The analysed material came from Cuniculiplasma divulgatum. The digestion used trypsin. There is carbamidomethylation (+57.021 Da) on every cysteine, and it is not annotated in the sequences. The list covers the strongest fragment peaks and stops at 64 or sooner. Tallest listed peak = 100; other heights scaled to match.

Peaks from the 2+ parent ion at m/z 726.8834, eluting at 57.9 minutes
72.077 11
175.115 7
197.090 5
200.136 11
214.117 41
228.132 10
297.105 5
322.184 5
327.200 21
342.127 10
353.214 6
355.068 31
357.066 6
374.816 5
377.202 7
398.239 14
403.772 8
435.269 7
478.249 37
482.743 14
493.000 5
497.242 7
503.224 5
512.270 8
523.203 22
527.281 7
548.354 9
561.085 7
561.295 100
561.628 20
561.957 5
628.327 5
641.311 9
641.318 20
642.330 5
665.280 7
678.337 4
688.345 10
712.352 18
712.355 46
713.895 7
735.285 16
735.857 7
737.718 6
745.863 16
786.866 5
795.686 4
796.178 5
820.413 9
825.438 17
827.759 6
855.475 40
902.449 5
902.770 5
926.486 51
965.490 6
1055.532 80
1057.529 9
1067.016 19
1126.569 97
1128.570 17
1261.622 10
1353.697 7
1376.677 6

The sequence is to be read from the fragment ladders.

Neutral precursor mass: 1451.752 Da, from m/z 726.8834 at charge 2+.

The y-ion series, read from the C-terminus, with a start of 19.018 (water plus a proton):
y? 377.202: +358.184 = a gap that this step does not resolve
y? 478.249: +101.047 = T
y? 641.311: +163.062 = Y
y? 712.352: +71.041 = A
y? 825.438: +113.086 = L/I
y? 926.486: +101.048 = T
y? 1055.532: +129.046 = E
y? 1126.569: +71.037 = A
y? 1353.697: +227.128 = perhaps A + R, or L/I + N, or Q + V (order unknown)
Gap between the last y ion and the whole peptide (MH+): 99.06 = V

b ladder (N-terminus first), start = proton (1.007):
b2 214.117: +213.110 = perhaps G + R, or N + V (order unknown)
b3 327.200: +113.083 = L/I
b4 398.239: +71.039 = A
b5 527.281: +129.042 = E
b6 628.327: +101.046 = T

Joining the ladders at b 214.117 and y 1353.697: 114.05 = N

These steps get as far as VNLAETLAYT<358.184>, leaving the gaps open. Mass does not tell L from I, so L stands for either.

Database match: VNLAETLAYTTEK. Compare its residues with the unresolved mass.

358.184 Da is TEK, whose residues add up to 358.185.
The whole peptide comes to 1451.751 Da, against 1451.752 measured.

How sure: confident
Peak annotations: {"377.202": "y3 +TEK", "478.249": "y4 +T", "641.311": "y5 +Y", "712.352": "y6 +A", "825.438": "y7 +L", "926.486": "y8 +T", "1055.532": "y9 +E", "1126.569": "y10 +A", "1353.697": "y12 +NL", "214.117": "b2 +VN", "327.200": "b3 +L", "398.239": "b4 +A", "527.281": "b5 +E", "628.327": "b6 +T", "197.090": "b2-NH3", "228.132": "internal NL"}